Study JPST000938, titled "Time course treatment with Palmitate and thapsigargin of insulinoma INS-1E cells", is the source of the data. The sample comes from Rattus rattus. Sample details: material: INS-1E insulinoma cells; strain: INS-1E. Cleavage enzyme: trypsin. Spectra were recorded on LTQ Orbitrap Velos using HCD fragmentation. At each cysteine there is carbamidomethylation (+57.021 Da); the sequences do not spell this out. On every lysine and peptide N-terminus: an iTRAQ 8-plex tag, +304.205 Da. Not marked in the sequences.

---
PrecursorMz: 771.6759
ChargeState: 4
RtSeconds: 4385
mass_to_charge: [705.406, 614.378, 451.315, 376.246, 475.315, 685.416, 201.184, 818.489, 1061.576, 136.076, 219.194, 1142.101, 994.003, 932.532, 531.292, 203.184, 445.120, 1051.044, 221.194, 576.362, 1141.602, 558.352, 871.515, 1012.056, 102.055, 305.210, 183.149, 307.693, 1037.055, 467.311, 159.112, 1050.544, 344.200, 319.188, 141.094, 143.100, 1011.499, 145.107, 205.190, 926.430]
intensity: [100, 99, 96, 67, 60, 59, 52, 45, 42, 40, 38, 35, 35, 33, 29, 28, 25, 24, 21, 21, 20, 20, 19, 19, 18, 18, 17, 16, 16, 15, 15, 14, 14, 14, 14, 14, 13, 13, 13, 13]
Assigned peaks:
451.315: y1 +K
614.378: y2 +Y
307.693: y2(2+)
685.416: y3 +A
871.515: y5 +SV
1012.056: y15(2+)
376.246: b1 +A
475.315: b2 +V
576.362: b3 +T
705.406: b4 +E
818.489: b5 +L
932.532: b6 +N
1061.576: b7 +E
994.003: b15(2+)
1050.544: b16(2+) +L
558.352: b3-H2O
1141.602: b8-NH3
102.055: imm E
136.076: imm Y
305.210: cleaved tag
1051.044: b16(2+)+i
Match: AVTELNEPLSNEDRNLLSVAYK
Reliability: confident
Calculated monoisotopic mass: 3082.6760 Da | Mass error: -0.5 ppm | Share of listed intensity explained: 68% | Bond coverage: 13 of 21 | Order not shown by the fragments: P8-N15, S18-V19